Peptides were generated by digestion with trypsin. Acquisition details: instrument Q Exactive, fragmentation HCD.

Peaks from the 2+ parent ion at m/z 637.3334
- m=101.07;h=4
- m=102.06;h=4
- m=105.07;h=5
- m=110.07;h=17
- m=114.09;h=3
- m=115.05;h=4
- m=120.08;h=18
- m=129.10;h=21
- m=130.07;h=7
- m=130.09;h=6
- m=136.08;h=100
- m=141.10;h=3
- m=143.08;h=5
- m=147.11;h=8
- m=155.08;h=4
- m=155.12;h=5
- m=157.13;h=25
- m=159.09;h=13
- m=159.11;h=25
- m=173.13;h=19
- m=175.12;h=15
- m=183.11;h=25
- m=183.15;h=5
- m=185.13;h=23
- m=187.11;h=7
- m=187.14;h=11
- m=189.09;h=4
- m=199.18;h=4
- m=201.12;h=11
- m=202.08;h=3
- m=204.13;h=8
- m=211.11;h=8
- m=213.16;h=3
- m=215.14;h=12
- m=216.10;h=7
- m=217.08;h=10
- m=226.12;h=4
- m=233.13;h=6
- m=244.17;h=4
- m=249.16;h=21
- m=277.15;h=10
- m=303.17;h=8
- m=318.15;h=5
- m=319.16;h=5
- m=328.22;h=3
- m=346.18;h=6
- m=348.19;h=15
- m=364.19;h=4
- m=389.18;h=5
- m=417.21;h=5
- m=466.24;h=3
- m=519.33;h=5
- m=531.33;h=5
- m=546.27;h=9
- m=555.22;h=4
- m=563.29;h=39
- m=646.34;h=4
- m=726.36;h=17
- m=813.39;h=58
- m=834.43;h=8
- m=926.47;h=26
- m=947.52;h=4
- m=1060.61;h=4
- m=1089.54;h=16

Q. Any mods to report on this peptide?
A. Nope.

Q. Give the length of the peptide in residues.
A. The peptide has 11 residues.

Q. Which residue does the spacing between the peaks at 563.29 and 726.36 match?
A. The spacing of 163.07 matches tyrosine (Y), whose residue mass is 163.06.

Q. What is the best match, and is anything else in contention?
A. ALYLSYPGYAR [99%]

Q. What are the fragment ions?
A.
136.08 → Imm-Y
155.08 → int PG
157.13 → a2
173.13 → int LS-CO
175.12 → y1
183.11 → int LS-H2O
185.13 → b2
201.12 → int LS
249.16 → int LY-CO
277.15 → int LY
318.15 → int YPG
346.18 → int YLS-H2O
348.19 → b3
364.19 → int YLS
389.18 → int PGYA
466.24 → y4
546.27 → y5-NH3
563.29 → y5
726.36 → y6
813.39 → y7
926.47 → y8
1089.54 → y9

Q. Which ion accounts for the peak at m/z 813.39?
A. m/z 813.39 corresponds to y7, i.e. the last 7 residues (SYPGYAR), charge 1+.

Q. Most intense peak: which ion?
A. m/z 136.08 is assigned as Imm-Y, that is, the immonium ion of tyrosine.